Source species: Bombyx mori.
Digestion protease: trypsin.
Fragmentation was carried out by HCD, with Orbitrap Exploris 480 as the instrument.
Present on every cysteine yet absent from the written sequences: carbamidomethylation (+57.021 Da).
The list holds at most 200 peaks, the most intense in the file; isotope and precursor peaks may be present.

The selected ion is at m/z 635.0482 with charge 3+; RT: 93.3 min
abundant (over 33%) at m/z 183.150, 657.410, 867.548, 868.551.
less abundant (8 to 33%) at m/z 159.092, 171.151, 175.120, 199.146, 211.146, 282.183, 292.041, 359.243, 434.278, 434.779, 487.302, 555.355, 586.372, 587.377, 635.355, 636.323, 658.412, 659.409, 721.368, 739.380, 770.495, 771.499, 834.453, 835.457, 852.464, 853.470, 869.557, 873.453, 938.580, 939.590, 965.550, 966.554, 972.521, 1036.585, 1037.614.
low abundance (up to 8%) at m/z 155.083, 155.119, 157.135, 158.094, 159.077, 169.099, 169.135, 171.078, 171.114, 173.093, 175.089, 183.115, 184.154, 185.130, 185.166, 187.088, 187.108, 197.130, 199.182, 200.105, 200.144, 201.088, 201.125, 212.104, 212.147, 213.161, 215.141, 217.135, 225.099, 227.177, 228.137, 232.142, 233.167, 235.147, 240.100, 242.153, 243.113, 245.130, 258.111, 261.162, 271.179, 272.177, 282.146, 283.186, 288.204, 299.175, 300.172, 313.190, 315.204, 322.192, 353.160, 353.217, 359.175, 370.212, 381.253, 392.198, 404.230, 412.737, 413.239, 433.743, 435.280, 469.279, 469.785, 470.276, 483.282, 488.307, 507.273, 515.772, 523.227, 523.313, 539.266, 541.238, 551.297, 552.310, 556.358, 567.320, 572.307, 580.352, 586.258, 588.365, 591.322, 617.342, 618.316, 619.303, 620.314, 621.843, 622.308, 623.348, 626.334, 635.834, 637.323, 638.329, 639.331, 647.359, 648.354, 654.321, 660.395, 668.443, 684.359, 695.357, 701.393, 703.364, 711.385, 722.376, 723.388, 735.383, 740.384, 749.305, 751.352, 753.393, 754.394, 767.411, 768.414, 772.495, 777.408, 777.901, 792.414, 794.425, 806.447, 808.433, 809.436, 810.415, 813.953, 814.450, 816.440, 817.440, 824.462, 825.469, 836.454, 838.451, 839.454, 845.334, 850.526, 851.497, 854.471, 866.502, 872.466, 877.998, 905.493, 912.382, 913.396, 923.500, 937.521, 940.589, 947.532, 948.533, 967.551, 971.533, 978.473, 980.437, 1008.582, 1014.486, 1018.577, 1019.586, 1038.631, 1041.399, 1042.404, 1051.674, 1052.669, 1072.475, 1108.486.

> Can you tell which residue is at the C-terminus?
It is arginine (R).

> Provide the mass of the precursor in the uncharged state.
1902.123 Da; that is (m/z − 1.00728) times 3.

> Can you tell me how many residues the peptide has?
Number of residues: 18.

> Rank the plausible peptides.
VVSQHSTILAPIAVQAIR, probability 99%

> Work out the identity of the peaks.
175.120 -> y1, 288.204 -> y2, 359.243 -> y3, 487.302 -> y4, 586.372 -> y5, 657.410 -> y6, 770.495 -> y7, 867.548 -> y8, 434.278 -> y8++, 938.580 -> y9, 1051.674 -> y10, 199.146 -> b2, 551.297 -> b5, 638.329 -> b6, 739.380 -> b7, 852.464 -> b8, 965.550 -> b9, 483.282 -> b9++, 1036.585 -> b10, 567.320 -> b11++, 158.094 -> y1-NH3, 271.179 -> y2-NH3, 470.276 -> y4-NH3, 850.526 -> y8-NH3, 721.368 -> b7-H2O, 834.453 -> b8-H2O, 947.532 -> b9-H2O, 1018.577 -> b10-H2O, 171.151 -> a2, 711.385 -> a7, 157.135 -> int LA-CO, 169.099 -> int AP, 171.114 -> int AV, 183.150 -> int PI-CO, 185.130 -> int LA, 187.108 -> int VS, 197.130 -> int TI-H2O, 199.182 -> int IL-CO, 200.105 -> int QA, 211.146 -> int PI, 215.141 -> int TI, 225.099 -> int HS, 227.177 -> int IL, 228.137 -> int VQ, 282.183 -> int LAP, 299.175 -> int AVQ, 313.190 -> int QAI, 353.160 -> int SQH, 370.212 -> int AVQA, 381.253 -> int PIAV, 580.352 -> int PIAVQA, 184.154 -> int PI-CO iso1, 212.147 -> int PI iso1, 283.186 -> int LAP iso1, 434.779 -> y8++ iso1, 435.280 -> y8++ iso2, 488.307 -> y4 iso1, 587.377 -> y5 iso1, 639.331 -> b6 iso1, 658.412 -> y6 iso1, 722.376 -> b7-H2O iso1, 740.384 -> b7 iso1, 771.499 -> y7 iso1, 772.495 -> y7 iso2, 835.457 -> b8-H2O iso1, 836.454 -> b8-H2O iso2, 853.470 -> b8 iso1, 854.471 -> b8 iso2, 868.551 -> y8 iso1, 869.557 -> y8 iso2, 939.590 -> y9 iso1, 940.589 -> y9 iso2, 948.533 -> b9-H2O iso1, 966.554 -> b9 iso1, 967.551 -> b9 iso2, 1019.586 -> b10-H2O iso1, 1052.669 -> y10 iso1
Apparently also in the isolation window: KELLALQAGNDDPFNMK, 3+, precursor 635.33. Ions: 392.198 -> y3, 539.266 -> y4, 555.355 -> b5, 636.323 -> y5, 668.443 -> b6, 751.352 -> y6, 1108.486 -> y10